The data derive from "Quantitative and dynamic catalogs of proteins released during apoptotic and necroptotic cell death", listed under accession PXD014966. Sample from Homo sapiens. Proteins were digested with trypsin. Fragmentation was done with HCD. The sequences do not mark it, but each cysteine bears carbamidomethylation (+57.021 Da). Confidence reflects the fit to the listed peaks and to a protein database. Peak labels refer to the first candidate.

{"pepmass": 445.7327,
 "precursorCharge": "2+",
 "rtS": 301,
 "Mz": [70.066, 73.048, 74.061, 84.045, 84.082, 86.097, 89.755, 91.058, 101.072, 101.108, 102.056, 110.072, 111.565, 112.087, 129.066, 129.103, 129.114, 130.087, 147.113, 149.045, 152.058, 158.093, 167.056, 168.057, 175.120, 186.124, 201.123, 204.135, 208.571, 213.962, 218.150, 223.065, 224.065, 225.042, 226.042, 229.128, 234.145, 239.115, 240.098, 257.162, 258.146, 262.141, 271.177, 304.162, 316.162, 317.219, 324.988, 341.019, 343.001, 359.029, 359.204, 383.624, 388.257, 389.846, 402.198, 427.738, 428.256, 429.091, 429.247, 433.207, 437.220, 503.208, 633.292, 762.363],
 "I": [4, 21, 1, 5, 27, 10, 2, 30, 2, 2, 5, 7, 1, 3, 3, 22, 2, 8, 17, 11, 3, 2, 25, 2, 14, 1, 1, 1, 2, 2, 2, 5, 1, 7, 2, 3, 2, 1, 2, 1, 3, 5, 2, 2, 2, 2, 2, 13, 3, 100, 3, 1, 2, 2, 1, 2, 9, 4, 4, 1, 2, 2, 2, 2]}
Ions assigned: 84.045 is immonium Q-NH3 | 84.082 is immonium K-NH3 | 86.097 is immonium L/I | 101.072 is immonium Q | 101.108 is a1 | 129.103 is y1-H2O | 130.087 is y1-NH3 | 147.113 is y1 | 186.124 is b2 | 257.162 is y2-H2O | 258.146 is y2-NH3 | 388.257 is y3 | 437.220 is p-NH3++ | 503.208 is b5 | 762.363 is y7
Best candidate: KGDSDLQK
Match confidence: 0.90
Modified residues: none
Chemical formula: C36H63N11O15
Theoretical neutral mass: 889.4505 Da
Backbone bonds with an ion: 4 of 7
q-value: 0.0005
Protein: AP-5 complex subunit zeta-1 (AP5Z1, O43299)
Residues: 315-322
Organism: Homo sapiens